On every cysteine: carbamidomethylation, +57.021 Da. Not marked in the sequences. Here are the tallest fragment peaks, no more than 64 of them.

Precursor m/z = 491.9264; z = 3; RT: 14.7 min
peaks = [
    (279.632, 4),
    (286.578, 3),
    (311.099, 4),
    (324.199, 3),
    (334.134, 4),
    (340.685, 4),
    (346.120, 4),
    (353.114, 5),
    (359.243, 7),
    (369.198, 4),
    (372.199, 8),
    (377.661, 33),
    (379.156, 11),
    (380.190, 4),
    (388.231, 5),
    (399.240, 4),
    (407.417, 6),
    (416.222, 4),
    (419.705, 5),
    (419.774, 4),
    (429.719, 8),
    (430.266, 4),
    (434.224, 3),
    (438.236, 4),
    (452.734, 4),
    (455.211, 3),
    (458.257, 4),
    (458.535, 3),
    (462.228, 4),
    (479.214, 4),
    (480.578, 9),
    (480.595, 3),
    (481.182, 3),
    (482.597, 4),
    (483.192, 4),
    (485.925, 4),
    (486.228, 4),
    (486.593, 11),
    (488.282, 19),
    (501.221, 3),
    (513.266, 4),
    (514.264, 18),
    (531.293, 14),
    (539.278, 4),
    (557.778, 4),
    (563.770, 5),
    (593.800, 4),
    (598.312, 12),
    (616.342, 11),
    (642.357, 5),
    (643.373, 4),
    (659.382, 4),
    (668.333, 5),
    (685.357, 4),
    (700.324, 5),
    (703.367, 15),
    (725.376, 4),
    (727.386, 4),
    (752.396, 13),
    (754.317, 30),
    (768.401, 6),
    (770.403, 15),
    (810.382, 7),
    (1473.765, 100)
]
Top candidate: LREDKESQEALR
Confidence: confident
Chemical formula: C60H104N20O23
Calculated monoisotopic mass: 1472.7583 Da
Precursor mass error: -0.6 ppm
Share of listed intensity explained: 38%
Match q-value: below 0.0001
Taxon: Caulobacter vibrioides
Order not fixed by the main ion series: L1-E3, L11-R12
Peaks accounted for: 359.243 = y3 +ALR; 488.282 = y4 +E; 616.342 = y5 +Q; 703.367 = y6 +S; 399.240 = b3 +LRE; 514.264 = b4 +D; 642.357 = b5 +K; 429.719 = b7++ +ES; 593.800 = b10++ +QEA; 685.357 = y6-H2O; 485.925 = parent-H2O+++; 1473.765 = parent

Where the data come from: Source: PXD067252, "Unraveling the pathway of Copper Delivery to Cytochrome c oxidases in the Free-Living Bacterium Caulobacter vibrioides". Sample organism: Caulobacter vibrioides NA1000. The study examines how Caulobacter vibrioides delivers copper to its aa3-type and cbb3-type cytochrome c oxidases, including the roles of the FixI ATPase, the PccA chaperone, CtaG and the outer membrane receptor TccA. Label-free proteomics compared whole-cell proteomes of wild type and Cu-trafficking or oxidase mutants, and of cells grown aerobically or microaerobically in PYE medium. The proteins had been digested by trypsin. Analysis was carried out on timsTOF Pro.